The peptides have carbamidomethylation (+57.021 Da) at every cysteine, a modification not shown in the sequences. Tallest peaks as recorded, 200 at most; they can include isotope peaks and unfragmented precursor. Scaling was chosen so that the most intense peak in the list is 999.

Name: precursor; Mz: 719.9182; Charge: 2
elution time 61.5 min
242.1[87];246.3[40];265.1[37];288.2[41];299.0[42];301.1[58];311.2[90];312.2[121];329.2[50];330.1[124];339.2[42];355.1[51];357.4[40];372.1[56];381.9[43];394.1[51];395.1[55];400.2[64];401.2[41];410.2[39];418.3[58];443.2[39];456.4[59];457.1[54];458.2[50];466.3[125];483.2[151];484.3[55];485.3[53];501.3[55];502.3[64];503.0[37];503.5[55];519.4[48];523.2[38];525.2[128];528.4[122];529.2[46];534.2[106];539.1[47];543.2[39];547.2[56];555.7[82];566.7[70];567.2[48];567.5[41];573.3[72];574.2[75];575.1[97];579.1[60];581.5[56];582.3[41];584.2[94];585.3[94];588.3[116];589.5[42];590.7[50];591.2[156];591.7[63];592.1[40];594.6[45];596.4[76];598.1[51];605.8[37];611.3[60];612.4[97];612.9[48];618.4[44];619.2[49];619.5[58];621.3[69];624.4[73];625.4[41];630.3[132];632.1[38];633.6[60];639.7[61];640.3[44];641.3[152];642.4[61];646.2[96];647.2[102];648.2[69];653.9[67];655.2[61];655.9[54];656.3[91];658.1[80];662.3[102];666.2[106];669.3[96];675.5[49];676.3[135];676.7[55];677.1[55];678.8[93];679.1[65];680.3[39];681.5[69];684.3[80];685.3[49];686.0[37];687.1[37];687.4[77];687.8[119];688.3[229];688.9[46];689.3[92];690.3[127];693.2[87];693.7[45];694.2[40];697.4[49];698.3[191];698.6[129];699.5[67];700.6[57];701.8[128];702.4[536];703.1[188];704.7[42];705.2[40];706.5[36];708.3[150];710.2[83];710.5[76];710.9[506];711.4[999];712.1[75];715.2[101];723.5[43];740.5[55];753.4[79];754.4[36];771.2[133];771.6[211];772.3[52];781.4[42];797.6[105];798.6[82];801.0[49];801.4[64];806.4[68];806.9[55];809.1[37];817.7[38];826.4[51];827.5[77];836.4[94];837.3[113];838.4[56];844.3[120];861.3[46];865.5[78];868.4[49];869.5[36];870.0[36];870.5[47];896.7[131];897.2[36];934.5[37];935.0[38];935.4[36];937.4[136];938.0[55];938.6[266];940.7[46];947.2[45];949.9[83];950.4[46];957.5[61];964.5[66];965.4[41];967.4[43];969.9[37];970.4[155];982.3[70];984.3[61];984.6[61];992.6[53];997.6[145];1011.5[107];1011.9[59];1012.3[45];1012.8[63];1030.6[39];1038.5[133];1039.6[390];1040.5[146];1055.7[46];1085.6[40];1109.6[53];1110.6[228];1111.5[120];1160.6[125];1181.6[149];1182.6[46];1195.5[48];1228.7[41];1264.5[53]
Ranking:
1) VGTAVDVVGLAGRPK, probability 99%
Calculated mass: 1437.8304 Da
Error: -5.9 ppm
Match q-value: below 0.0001
Organism: Prymnesium parvum
Peaks accounted for:
- 528.4: y5
- 641.3: y6
- 698.3: y7
- 797.6: y8
- 1011.5: y10
- 1110.6: y11
- 1181.6: y12
- 329.2: b4
- 543.2: b6
- 1039.6: b12
- 410.2: b5-H2O
- 525.2: b6-H2O
- 964.5: b11-H2O
- 301.1: a4
- 710.9: p-H2O²⁺
- 529.2: y5 M+1
- 965.4: b11-H2O M+1
- 1040.5: b12 M+1
- 1111.5: y11 M+1
- 1182.6: y12 M+1

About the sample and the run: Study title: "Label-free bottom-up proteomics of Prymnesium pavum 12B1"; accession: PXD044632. The biological source of the sample is Prymnesium parvum. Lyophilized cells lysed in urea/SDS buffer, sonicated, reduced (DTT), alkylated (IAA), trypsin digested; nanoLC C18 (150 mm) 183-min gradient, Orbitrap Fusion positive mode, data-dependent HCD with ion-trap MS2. Proteins were proteolysed with trypsin. MS instrument: Orbitrap Fusion | fragmentation: CID. Low-resolution MS/MS; allow 0.5 m/z on fragment masses.